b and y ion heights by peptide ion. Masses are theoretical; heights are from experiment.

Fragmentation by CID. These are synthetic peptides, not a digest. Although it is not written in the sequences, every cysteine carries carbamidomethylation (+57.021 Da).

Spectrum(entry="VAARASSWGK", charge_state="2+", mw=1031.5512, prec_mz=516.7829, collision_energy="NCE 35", peaks=[(171.113, 0.06, "b(2)"), (204.134, 0.22, "y(2)"), (390.214, 0.22, "y(3)"), (396.212, 0.19, "y(7) 2+"), (398.251, 0.19, "b(4)"), (415.219, 0.06, "b(8) 2+"), (431.730, 0.31, "y(8) 2+"), (443.730, 0.12, "b(9) 2+"), (467.249, 1.00, "y(9) 2+"), (469.288, 0.19, "b(5)"), (477.246, 0.25, "y(4)"), (556.320, 0.19, "b(6)"), (564.278, 0.12, "y(5)"), (635.315, 0.25, "y(6)"), (643.352, 0.31, "b(7)"), (791.416, 0.09, "y(7)"), (829.432, 0.75, "b(8)"), (862.453, 0.31, "y(8)"), (886.453, 0.72, "b(9)"), (933.490, 0.12, "y(9)")])

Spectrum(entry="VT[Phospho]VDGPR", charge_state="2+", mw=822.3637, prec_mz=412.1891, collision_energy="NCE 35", peaks=[(175.119, 0.04, "y(1)"), (272.172, 0.08, "y(2)"), (281.090, 0.37, "b(2)"), (329.193, 0.65, "y(3)"), (380.158, 0.08, "b(3)"), (444.220, 0.82, "y(4)"), (495.185, 0.25, "b(4)"), (543.289, 1.00, "y(5)"), (552.207, 0.05, "b(5)"), (649.259, 0.01, "b(6)"), (724.303, 0.25, "y(6)")])

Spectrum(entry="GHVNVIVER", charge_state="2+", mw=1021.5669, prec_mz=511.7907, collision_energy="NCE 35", peaks=[(175.119, 0.07, "y(1)"), (195.088, 0.66, "b(2)"), (258.661, 0.02, "y(4) 2+"), (294.156, 0.48, "b(3)"), (304.162, 0.07, "y(2)"), (403.230, 0.17, "y(3)"), (408.199, 0.12, "b(4)"), (483.280, 0.14, "y(8) 2+"), (507.267, 0.03, "b(5)"), (516.314, 0.06, "y(4)"), (615.382, 0.18, "y(5)"), (620.352, 0.13, "b(6)"), (719.420, 0.06, "b(7)"), (729.425, 0.93, "y(6)"), (828.494, 1.00, "y(7)"), (848.462, 0.06, "b(8)")])